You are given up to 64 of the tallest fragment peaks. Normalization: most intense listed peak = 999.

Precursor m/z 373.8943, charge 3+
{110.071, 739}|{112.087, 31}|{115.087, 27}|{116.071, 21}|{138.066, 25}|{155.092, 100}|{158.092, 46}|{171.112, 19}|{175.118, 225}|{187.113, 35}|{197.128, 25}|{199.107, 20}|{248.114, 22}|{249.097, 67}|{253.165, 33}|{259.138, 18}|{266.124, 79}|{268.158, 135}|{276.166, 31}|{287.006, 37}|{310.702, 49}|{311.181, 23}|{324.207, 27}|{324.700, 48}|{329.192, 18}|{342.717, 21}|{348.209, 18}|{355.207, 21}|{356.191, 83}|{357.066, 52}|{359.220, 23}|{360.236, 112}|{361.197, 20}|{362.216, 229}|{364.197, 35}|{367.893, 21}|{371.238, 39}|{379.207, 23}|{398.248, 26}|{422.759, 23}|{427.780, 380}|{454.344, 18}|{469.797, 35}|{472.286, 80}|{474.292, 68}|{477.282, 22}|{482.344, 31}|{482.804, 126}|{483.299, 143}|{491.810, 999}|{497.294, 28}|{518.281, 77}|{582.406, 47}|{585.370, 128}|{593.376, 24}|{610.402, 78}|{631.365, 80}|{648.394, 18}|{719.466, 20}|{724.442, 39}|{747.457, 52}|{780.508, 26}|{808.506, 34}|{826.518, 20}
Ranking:
- HQLRLVPTR | firm, 99%
Elemental formula: C49H86N18O12
Calculated monoisotopic mass: 1118.6673 Da
Precursor error: -5.5 ppm
Matched intensity: 76%
Bonds covered: 8 of 8
Protein match: 26S proteasome non-ATPase regulatory subunit 9 (PSMD9, O00233)
Protein positions: 199-207
Taxon: Homo sapiens
Observed mass: 1118.661 Da
Order not fixed by the main ion series: none
Fragment annotation: 110.071 is immonium H, 112.087 is immonium R-NH3, 158.092 is y1-NH3, 171.112 is PT-CO internal, 175.118 is y1, 187.113 is y3^2, 197.128 is VP internal, 199.107 is PT internal, 248.114 is b2-H2O, 249.097 is b2-NH3, 259.138 is y2-NH3, 266.124 is b2, 268.158 is b4^2, 276.166 is y2, 324.700 is b5^2, 355.207 is y3-H2O, 356.191 is y3-NH3, 361.197 is b3-H2O, 367.893 is precursor-H2O^3, 371.238 is y6^2, 379.207 is b3, 398.248 is QLR internal, 422.759 is b7^2, 427.780 is y7^2, 472.286 is y4, 482.344 is LRLV internal, 482.804 is y8-H2O^2, 483.299 is y8-NH3^2, 491.810 is y8^2, 518.281 is b4-NH3, 585.370 is y5, 631.365 is b5-NH3, 648.394 is b5, 719.466 is a6, 724.442 is y6-NH3, 747.457 is b6

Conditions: In terms of species, the sample is from Homo sapiens. Digestion was done with trypsin. The technique used to fragment the peptides was HCD.